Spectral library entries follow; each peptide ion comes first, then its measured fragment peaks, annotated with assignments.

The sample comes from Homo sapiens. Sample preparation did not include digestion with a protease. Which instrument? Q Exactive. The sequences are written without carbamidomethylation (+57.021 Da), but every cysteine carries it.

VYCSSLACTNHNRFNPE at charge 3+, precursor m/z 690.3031
102.055|4% = imm. E
104.053|4%
110.071|28% = imm. H
120.081|5% = imm. F
127.086|7%
129.102|17%
133.043|8% = imm. C(cam)
136.075|27% = imm. Y
155.081|5%
181.096|3%
235.143|26% = a2
245.112|9% = y2
263.138|9% = b2
311.145|8%
349.159|5%
544.263|4%
641.309|9%
738.360|19%
776.369|6% = y6
896.401|4% = y7-NH3
905.397|4%
913.408|5%
1128.512|3% = y9
1223.588|6%
1288.555|3% = y10
1359.583|4% = y11
1359.611|11%
1361.661|6%
1378.717|100%
1380.735|18%
1472.676|7% = y12
1559.690|13% = y13
1562.658|14%
1629.728|8% = y14-NH3
1646.723|38% = y14
1725.755|4%
1771.740|4%
1789.738|11% = y15-NH3
1806.758|61% = y15
1969.812|12% = y16
Confidence: 0.99

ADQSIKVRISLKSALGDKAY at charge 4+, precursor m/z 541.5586
110.071|4%
120.081|5%
129.102|24%
136.075|10% = imm. Y
141.066|7%
159.076|8% = a2
165.054|4%
173.128|3%
182.080|9% = y1
187.070|7% = b2
253.117|3% = y2
372.186|4% = GDKA internal
553.261|13% = y5
643.355|3%
666.343|8% = y6
1025.669|4%
1136.715|3%
1339.801|13% = b12
1408.721|6%
1408.823|3% = b13-H2O
1426.831|6% = b13
1436.759|12%
1497.879|6% = b14
1582.960|11%
1596.960|4%
1648.980|6% = y15
1668.016|5%
1761.042|5%
1778.044|7%
1796.068|5%
1849.081|23% = y17
1911.093|12% = b18
1941.103|3%
1958.141|4%
1959.115|21% = y18-H2O
1977.137|19% = y18
1982.144|11% = b19
2092.156|24% = y19
2145.188|19%
2163.205|100% = parent
Confidence: 0.99